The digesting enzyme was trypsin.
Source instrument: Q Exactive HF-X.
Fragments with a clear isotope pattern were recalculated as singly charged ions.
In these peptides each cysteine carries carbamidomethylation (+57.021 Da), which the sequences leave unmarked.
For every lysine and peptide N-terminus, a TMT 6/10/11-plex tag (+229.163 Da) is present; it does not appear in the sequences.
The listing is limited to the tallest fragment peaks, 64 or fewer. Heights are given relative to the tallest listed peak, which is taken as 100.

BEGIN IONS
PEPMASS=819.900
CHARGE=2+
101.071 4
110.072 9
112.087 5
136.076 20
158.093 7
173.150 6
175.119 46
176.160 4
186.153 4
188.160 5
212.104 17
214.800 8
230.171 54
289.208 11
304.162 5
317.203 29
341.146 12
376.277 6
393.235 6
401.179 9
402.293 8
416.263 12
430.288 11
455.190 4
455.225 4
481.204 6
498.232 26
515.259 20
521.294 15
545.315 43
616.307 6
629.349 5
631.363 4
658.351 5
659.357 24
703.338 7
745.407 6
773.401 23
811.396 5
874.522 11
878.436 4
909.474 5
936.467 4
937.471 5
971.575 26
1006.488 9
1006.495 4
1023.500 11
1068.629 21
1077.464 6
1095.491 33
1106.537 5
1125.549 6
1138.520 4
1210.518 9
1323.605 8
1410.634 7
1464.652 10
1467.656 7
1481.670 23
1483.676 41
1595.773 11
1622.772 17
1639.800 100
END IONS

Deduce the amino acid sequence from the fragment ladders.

Precursor m/z = 819.900, charge = 2+, neutral mass = 1637.785 Da.

y ions read from the C-terminal end; the starting point is water plus a proton (19.018):
y1 175.119: +156.101 = R
y2 304.162: +129.043 = E
y4 515.259: +211.097 = perhaps N + P (order unknown)
y5 616.307: +101.048 = T
y6 703.338: +87.031 = S
Interval from the last y ion to the full peptide (MH+): 935.45 = a gap, not read here

b ions in order from the N-terminus, measured from a proton (1.007):
b1 317.203: +316.196 = S with the terminal +229.16
b2 430.288: +113.085 = L/I
b3 545.315: +115.027 = D
b4 659.357: +114.042 = N
b5 773.401: +114.044 = N
b6 936.467: +163.066 = Y
b7 1023.500: +87.033 = S

These steps get as far as SLDNNYST[211.097 Da]ER, leaving the gaps open. Any L could be I.

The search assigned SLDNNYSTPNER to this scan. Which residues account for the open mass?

211.097 Da is PN, whose residues add up to 211.096.
Calculated mass 1637.785 Da; observed 1637.785 Da.

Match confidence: almost certain
Assignments:
230.171  tag ion
175.119  y1
545.315  b3
317.203  b1
498.232  y4-NH3
659.357  b4
773.401  b5
515.259  y4
136.076  imm Y
341.146  internal-PNE
1023.500  b7
289.208  a1
430.288  b2
401.179  y3-NH3
402.293  a2
703.338  y6
158.093  y1-NH3
745.407  a5
616.307  y5
1077.464  y9-NH3
112.087  imm R-NH3
811.396  parent-NH3 2+
1106.537  b8-H2O
304.162  y2
936.467  b6
631.363  a4